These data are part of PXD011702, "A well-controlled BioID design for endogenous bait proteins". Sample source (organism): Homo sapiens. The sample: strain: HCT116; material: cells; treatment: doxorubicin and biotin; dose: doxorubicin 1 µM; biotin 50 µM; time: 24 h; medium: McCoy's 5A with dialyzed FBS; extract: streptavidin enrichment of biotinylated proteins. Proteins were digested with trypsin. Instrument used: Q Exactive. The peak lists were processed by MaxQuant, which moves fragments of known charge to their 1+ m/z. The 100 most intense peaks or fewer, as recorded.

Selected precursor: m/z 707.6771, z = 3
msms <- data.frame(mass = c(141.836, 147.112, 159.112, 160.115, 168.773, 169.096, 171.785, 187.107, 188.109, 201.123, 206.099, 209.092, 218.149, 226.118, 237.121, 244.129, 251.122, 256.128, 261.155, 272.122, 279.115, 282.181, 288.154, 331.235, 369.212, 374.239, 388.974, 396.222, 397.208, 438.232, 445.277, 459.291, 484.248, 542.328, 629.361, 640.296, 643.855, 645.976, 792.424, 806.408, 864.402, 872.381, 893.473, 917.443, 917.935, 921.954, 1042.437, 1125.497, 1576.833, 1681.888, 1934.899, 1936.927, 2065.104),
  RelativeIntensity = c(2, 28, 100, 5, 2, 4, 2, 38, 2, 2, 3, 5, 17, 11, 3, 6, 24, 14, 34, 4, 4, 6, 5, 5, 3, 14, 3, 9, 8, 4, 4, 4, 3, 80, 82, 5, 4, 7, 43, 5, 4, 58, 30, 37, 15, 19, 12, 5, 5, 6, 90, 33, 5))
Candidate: SVTCTYSPALNKM[Oxidation]FCQLAK (prob. 90%)
Modified residues: oxidation on M13
Chemical formula: C92H149N23O28S3
Calculated mass: 2120.0105 Da
Precursor mass error: -0.5 ppm
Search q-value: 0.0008
Protein match: Cellular tumor antigen p53 (TP53, P04637)
Protein's organism: Homo sapiens
Explained peaks:
* 147.11 = y1
* 159.11 = a2
* 160.12 = a2 iso1
* 169.10 = b2-H2O
* 187.11 = b2
* 188.11 = b2 iso1
* 201.12 = y2-NH3
* 218.15 = y2
* 256.13 = int. SPA
* 282.18 = int. PAL
* 288.15 = b3
* 331.24 = y3
* 369.21 = int. SPAL
* 396.22 = int. PALN
* 459.29 = y4
* 806.41 = y14-H2O++
* 917.44 = y16++
* 1934.90 = y17